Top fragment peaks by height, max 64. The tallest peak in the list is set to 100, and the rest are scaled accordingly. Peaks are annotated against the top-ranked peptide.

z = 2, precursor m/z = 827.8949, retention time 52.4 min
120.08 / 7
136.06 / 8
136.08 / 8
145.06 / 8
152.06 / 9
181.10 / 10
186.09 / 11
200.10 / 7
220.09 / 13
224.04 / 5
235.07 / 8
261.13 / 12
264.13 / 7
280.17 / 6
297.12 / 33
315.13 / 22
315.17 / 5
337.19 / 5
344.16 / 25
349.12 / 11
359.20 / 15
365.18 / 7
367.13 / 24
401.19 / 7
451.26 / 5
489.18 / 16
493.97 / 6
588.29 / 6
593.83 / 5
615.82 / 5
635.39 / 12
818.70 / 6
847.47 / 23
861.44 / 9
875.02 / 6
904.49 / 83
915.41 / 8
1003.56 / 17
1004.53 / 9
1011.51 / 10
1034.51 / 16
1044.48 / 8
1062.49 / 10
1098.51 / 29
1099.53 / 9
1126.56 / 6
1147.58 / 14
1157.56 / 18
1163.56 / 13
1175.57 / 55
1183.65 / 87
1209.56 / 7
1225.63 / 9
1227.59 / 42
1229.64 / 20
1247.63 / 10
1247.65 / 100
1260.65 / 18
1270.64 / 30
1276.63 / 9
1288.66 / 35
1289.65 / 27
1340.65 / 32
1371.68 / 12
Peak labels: 220.09: y3 +SGG; 367.13: y4 +M(+15.99); 1011.51: y9; 1098.51: y10 +S; 1227.59: y11 +E; 1340.65: y12 +L; 315.13: b3 +EGQ; 915.41: b8; 1062.49: b9 +F; 1175.57: b10 +L; 588.29: b10++; 1288.66: b11 +L; 349.12: y4-H2O; 1209.56: y11-H2O; 297.12: b3-H2O; 1044.48: b9-H2O; 1157.56: b10-H2O; 1270.64: b11-H2O; 1147.58: a10; 120.08: immonium F
Possible identities:
- EGQLESDRFLLM(+15.99)SGG	99%
Modified residues: oxidation on M12
Calculated mass: 1653.7668 Da
Error: +5.1 ppm
Share of listed intensity explained: 37%
Bond coverage: 9 of 14
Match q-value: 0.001
Protein: Reelin (RELN, P78509)
Measured neutral mass: 1653.775 Da
Residues whose order the peaks leave open: E1-Q3, D7-R8, S13-G15

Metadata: This one is from Homo sapiens. The sample: strain: C1R.B*35:01; material: B-lymphoblastoid cells; genotype: transfected with HLA-B*35:01; treatment: uninfected; extract: HLA class I peptides immunopurified with W6/32 antibody; fraction: pool 6. Peptides analyzed as is, no protease digest. Spectra from Q Exactive.